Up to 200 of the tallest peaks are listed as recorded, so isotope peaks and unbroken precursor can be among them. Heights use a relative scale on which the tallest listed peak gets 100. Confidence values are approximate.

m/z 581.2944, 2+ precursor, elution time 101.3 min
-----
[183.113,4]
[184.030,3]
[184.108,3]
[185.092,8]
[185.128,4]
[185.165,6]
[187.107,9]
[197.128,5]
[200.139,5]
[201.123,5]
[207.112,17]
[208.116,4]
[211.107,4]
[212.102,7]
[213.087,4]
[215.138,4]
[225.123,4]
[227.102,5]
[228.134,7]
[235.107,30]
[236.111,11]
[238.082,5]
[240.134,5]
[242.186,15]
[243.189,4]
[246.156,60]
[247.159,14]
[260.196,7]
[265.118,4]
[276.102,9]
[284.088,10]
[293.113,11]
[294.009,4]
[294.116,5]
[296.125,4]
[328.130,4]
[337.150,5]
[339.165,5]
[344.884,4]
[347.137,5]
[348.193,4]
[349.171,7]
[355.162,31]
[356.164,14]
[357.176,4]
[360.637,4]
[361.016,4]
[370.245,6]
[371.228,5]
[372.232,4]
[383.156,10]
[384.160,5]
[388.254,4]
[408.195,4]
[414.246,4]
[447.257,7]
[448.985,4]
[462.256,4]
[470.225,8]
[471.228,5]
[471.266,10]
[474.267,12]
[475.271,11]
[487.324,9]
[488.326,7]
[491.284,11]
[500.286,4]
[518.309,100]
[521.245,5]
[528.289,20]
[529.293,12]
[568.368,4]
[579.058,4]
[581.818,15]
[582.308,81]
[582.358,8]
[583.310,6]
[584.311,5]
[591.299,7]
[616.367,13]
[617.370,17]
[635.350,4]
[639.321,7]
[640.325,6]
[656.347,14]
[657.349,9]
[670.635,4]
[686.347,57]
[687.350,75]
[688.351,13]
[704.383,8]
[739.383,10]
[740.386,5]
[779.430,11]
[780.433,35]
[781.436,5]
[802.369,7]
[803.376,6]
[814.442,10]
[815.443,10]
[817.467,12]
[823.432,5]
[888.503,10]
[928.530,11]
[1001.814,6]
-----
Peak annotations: [(260.196, "y2"), (388.254, "y3"), (487.324, "y4"), (616.367, "y5"), (779.430, "y6"), (284.088, "b3"), (383.156, "b4"), (242.186, "y2-H2O"), (370.245, "y3-H2O"), (371.228, "y3-NH3"), (355.162, "a4"), (243.189, "y2-H2O isotope"), (356.164, "a4 isotope"), (384.160, "b4 isotope")]
Interpretation: [Gln->pyro-Glu]-QGDVYEVQLK, probability 0.90
PTMs: cyclisation to pyroglutamate on the N-terminus; Molecular formula: C52H80N12O18; Monoisotopic mass: 1160.5714 Da; Precursor mass error: +2.5 ppm; Explained intensity: 12%; Backbone bonds with an ion: 6 of 9; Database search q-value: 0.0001; Protein: Putative arsenical pump-driving ATPase (CT1945, Q46366); Position in protein: 325-334; Organism: Chlorobaculum tepidum; Residues whose order the peaks leave open: Q1-D3, L9-K10

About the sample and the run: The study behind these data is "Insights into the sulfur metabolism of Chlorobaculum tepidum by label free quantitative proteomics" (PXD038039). Source species: Chlorobaculum tepidum TLS. Digestion: trypsin. The data were collected using HCD fragmentation.